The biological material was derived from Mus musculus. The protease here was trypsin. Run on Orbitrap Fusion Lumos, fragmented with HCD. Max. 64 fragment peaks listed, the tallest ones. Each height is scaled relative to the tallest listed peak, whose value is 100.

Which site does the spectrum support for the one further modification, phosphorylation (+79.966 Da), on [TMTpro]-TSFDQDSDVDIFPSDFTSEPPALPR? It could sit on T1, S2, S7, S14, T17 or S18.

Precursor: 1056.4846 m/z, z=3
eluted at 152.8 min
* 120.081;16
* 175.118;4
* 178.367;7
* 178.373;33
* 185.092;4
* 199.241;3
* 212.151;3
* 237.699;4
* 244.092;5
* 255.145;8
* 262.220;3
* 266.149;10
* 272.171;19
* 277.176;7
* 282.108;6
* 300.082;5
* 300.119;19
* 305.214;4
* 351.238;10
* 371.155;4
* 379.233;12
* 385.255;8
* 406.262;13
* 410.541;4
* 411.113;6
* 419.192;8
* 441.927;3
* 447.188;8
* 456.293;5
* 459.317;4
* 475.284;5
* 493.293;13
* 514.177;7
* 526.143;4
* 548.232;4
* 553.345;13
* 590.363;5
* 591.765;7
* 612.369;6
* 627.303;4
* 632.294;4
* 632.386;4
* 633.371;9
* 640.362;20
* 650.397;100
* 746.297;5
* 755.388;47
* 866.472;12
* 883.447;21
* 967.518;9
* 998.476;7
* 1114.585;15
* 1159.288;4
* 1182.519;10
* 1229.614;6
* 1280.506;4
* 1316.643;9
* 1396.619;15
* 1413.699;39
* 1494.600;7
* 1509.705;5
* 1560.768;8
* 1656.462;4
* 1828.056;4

Site: S7. Peptide: [TMTpro]-TSFDQDS[Phospho]DVDIFPSDFTSEPPALPR. The signal assigned to b3 at 640.362, b4 at 755.388 and b5 at 883.447 is compatible with S7 and not with S2. It is S7, and not T1, that fits b3 at 640.362, b4 at 755.388 and b5 at 883.447. It is S7, and not S14, that fits y12 at 1316.643, y13 at 1413.699 and y14 at 1560.768.

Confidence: 0.99
Identified fragments:
* 175.118 = y1
* 272.171 = y2
* 385.255 = y3
* 456.293 = y4
* 553.345 = y5
* 277.176 = y5++
* 650.397 = y6
* 866.472 = y8
* 967.518 = y9
* 1114.585 = y10
* 1229.614 = y11
* 1316.643 = y12
* 1413.699 = y13
* 1560.768 = y14
* 406.262 = b1
* 493.293 = b2
* 640.362 = b3
* 755.388 = b4
* 883.447 = b5
* 998.476 = b6
* 1280.506 = b8
* 1494.600 = b10
* 255.145 = y2-NH3
* 633.371 = y6-NH3
* 475.284 = b2-H2O
* 1182.519 = b8-H3PO4
* 1396.619 = b10-H3PO4
* 1509.705 = b11-H3PO4
* 612.369 = a3
* 185.092 = int PS
* 244.092 = int DQ
* 266.149 = int PPA
* 282.108 = int PSD-H2O
* 300.119 = int PSD
* 379.233 = int PPAL
* 447.188 = int FPSD
* 548.232 = int PSDFT
* 120.081 = Imm-F
* 305.214 = tag ion